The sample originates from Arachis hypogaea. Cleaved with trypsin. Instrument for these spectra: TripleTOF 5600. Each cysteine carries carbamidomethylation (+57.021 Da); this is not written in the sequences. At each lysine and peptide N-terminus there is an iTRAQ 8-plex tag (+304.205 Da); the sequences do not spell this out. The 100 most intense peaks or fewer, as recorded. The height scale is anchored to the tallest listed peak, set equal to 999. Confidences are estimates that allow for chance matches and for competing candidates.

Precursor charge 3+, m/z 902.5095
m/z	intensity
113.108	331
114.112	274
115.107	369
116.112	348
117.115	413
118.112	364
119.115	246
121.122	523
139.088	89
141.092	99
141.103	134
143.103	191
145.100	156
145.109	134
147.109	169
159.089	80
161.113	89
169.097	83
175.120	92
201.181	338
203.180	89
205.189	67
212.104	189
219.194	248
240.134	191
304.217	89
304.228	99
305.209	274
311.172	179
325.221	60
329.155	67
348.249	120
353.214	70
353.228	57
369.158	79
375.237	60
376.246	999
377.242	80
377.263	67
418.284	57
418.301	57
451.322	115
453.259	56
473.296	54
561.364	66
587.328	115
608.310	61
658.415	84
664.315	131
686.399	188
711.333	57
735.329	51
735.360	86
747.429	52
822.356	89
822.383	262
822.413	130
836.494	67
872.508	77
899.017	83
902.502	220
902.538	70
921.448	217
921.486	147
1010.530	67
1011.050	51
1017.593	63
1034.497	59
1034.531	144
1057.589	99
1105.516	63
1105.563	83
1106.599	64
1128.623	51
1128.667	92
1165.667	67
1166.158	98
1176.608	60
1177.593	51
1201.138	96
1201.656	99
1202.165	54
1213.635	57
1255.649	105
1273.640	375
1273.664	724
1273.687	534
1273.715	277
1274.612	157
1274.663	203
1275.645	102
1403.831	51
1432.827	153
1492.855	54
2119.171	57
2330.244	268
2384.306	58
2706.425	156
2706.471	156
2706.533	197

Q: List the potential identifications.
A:
  APNVWAGKPAAIVSAGGGFGGGR (99%)

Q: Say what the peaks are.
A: 113.108 [tag reporter]; 114.112 [tag reporter]; 115.107 [tag reporter]; 116.112 [tag reporter]; 117.115 [tag reporter]; 118.112 [tag reporter]; 119.115 [tag reporter]; 121.122 [tag reporter]; 159.089 [immonium W]; 175.120 [y1]; 240.134 [internal-PAA]; 305.209 [whole tag]; 311.172 [internal-PNV]; 329.155 [y4-NH3]; 348.249 [a1]; 376.246 [b1]; 473.296 [b2]; 561.364 [internal-AGK]; 658.415 [a4]; 664.315 [y8]; 686.399 [b4]; 735.360 [y9]; 822.383 [y10]; 836.494 [b11^2]; 872.508 [b5]; 902.502 [p^3]; 921.448 [y11]; 1034.531 [y12]; 1105.563 [y13]; 1176.608 [y14]; 1255.649 [y15-H2O]; 1273.664 [y15]; 1432.827 [b8]; 2119.171 [y20]; 2330.244 [y22]

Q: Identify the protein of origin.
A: NAD(P)H dehydrogenase (quinone) (Ahy_A05g022130, A0A445CZQ9), residues 110 to 132 (shared; other genes: 1).

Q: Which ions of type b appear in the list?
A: b1, b2, b4, b5, b8 and b11.

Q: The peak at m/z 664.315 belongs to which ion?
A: The annotation at m/z 664.315 is y8, which stands for the last 8 residues (GGGFGGGR), charge 1+.